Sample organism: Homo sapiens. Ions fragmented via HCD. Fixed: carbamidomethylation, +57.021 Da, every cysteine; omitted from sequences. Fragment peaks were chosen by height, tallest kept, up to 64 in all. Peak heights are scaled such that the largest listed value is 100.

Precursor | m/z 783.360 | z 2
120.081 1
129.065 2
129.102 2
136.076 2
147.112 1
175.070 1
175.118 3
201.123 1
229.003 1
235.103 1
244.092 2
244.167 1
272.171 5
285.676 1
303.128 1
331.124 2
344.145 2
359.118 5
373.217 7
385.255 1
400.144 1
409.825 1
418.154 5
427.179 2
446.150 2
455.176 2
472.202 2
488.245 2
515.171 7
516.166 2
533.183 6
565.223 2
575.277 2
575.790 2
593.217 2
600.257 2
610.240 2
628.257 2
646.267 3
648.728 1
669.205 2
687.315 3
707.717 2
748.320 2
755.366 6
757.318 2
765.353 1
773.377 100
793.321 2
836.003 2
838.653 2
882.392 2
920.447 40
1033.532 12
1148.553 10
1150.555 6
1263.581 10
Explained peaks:
  175.118 y1
  272.171 y2
  373.217 y3
  488.245 y4
  575.277 y5
  773.377 y7
  920.447 y8
  1033.532 y9
  1148.553 y10
  1263.581 y11
  175.070 b2
  303.128 b3
  418.154 b4
  533.183 b5
  646.267 b6
  755.366 y7-H2O
  687.315 y12-H2O^2
  400.144 b4-H2O
  515.171 b5-H2O
  628.257 b6-H2O
  244.092 int(QD)
  331.124 int(SQD)
  344.145 int(DDL)
  359.118 int(QDD)
  446.150 int(SQDD)
  472.202 int(QDDL)
  120.081 immonium F
Top hit: SSQDDLFPTSDTPR
Estimated probability: 99%
Competing matches: none in contention
Theoretical neutral mass: 1564.7005 Da | Explained intensity: 82% | Bonds covered: 11 of 13 | From protein: RNA polymerase II-associated protein 3 (RPAP3, Q9H6T3) | Order taken from the database: P8-T9